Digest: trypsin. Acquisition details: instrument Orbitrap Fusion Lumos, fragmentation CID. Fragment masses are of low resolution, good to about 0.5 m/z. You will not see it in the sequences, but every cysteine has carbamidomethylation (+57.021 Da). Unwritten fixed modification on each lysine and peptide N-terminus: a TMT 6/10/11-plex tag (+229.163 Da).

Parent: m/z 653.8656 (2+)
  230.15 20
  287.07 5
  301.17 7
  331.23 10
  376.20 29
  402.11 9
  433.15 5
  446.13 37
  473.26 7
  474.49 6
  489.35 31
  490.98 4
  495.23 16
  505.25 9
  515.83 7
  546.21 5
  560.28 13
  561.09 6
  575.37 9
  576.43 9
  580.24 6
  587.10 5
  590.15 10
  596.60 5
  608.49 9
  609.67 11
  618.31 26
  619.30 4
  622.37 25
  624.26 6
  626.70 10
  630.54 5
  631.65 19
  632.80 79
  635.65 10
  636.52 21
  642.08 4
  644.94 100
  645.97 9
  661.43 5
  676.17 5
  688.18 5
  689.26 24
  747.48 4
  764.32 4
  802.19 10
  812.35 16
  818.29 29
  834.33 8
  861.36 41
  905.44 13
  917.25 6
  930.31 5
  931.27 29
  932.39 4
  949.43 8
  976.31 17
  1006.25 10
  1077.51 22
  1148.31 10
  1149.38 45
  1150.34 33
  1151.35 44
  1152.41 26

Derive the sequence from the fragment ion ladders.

Precursor record: m/z 653.8656 | charge 2+ | neutral mass 1305.717 Da.

With water plus a proton (19.018) as the starting point, the y ladder from the C-terminus reads:
y1 376.20: +357.18 = K(+229.16)
y2 505.25: +129.05 = E
y3 618.31: +113.06 = L/I
y4 747.48: +129.17 = E
y5 861.36: +113.88 = N
y6 976.31: +114.95 = D
Step from the final y ion to the whole peptide (MH+): 330.41 = T with the terminal +229.16

b series, N-terminal residue first, counted from a proton (1.007):
b1 331.23: +330.22 = T with the terminal +229.16
b2 446.13: +114.90 = D
b3 560.28: +114.15 = N
b4 689.26: +128.98 = E
b5 802.19: +112.93 = L/I
b6 931.27: +129.08 = E
The whole peptide (MH+ - H2O) lies 357.44 above the last b ion, matching K(+229.16)

The sequence assigned to this spectrum is TDNELEK, and its computed mass is 1305.718 Da. The ladders do not distinguish L from I.

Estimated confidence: 0.99
Peak labels: y1 376.20 | y2 505.25 | y3 618.31 | y4 747.48 | y5 861.36 | y6 976.31 | b1 331.23 | b2 446.13 | b3 560.28 | b4 689.26 | b5 802.19 | b6 931.27 | precursor-H2O(2+) 644.94 | b3 13C 561.09 | y3 13C 619.30 | b6 13C 932.39